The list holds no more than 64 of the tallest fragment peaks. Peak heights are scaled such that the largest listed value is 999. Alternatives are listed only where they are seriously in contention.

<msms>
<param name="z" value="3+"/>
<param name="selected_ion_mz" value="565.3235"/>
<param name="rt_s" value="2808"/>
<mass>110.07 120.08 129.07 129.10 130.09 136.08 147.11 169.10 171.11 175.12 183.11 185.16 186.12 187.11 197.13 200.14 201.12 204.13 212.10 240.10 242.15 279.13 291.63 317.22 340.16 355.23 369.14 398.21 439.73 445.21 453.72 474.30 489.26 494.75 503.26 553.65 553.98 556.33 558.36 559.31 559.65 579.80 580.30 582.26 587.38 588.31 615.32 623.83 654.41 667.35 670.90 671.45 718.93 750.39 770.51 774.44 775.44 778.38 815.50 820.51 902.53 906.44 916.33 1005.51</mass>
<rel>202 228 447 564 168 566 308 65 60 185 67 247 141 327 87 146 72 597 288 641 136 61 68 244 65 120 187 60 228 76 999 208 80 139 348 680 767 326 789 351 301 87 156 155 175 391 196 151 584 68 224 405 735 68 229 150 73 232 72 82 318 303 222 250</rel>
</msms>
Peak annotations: 147.11 = y_1, 204.13 = y_2, 317.22 = y_3, 558.36 = y_6, 671.45 = y_7, 770.51 = y_8, 654.41 = y_13++, 718.93 = y_14++, 129.10 = y_1-H2O, 130.09 = y_1-NH3, 186.12 = y_2-H2O, 187.11 = y_2-NH3, 240.10 = b_2-H2O, 369.14 = b_3-H2O, 582.26 = b_5-H2O, 291.63 = b_5-H2O++, 340.16 = b_6-H2O++, 778.38 = b_7-H2O, 906.44 = b_8-H2O, 453.72 = b_8-H2O++, 1005.51 = b_9-H2O, 503.26 = b_9-H2O++, 588.31 = b_11-H2O++, 623.83 = b_12-H2O++, 559.31 = p-H2O+++, 559.65 = p-NH3+++, 129.07 = internal-GA, 171.11 = internal-IG, 197.13 = internal-PV, 242.15 = internal-IGA, 355.23 = internal-IGAL
ID: [+42.0106]-SQEGRPVQVIGALIGK
Confidence in the match: 0.99
Runners-up: none in contention
Mods: acetylation on the N-terminus | Calculated monoisotopic mass: 1692.9523 Da | Matched intensity: 61% | Bonds covered: 8 of 15 | Source protein: COP9 signalosome complex subunit 6 (COPS6, Q7L5N1) | Species: Homo sapiens | Neutral mass: 1692.949 Da

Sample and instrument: Taxonomy: Homo sapiens. Enzyme used for proteolysis: trypsin. Fragmentation = HCD.